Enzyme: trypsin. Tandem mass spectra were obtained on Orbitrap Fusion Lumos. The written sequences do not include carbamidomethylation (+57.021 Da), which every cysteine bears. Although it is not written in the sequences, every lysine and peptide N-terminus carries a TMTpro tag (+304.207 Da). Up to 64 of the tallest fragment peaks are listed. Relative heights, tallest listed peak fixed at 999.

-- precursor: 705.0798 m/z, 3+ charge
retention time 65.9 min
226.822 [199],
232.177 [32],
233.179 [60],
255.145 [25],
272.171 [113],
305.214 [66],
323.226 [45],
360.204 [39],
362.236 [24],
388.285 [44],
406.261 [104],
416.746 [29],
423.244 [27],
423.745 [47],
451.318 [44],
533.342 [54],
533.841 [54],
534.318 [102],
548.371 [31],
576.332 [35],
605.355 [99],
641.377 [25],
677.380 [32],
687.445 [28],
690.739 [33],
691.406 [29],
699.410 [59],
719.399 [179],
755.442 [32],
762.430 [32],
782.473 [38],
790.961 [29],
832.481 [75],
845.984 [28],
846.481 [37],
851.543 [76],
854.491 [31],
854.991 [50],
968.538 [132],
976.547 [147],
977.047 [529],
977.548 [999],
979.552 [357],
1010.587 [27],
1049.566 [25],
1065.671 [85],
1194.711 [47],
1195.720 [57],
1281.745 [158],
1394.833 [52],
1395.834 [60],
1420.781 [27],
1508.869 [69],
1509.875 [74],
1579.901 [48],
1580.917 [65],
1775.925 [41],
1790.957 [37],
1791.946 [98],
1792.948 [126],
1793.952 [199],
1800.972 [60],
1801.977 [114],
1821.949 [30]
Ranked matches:
* TQANLSETLFKPR | very high
PTMs: only the fixed ones | Precursor mass error: -0.6 ppm | Matched intensity: 34% | Observed mass: 2112.218 Da
Fragment assignments:
255.145 y2-NH3
272.171 y2
305.214 tag ion
406.261 b1
533.342 y6²⁺
533.841 y6²⁺+i
534.318 b2
605.355 b3
641.377 y8²⁺
687.445 y3-NH3
691.406 a4
699.410 p-NH3³⁺
719.399 b4
832.481 b5
845.984 y12-NH3²⁺
846.481 y12-NH3²⁺+i
851.543 y4
854.491 y12²⁺
854.991 y12²⁺+i
1065.671 y6
1194.711 y7
1195.720 y7+i
1281.745 y8
1394.833 y9
1395.834 y9+i
1508.869 y10
1509.875 y10+i
1579.901 y11
1580.917 y11+i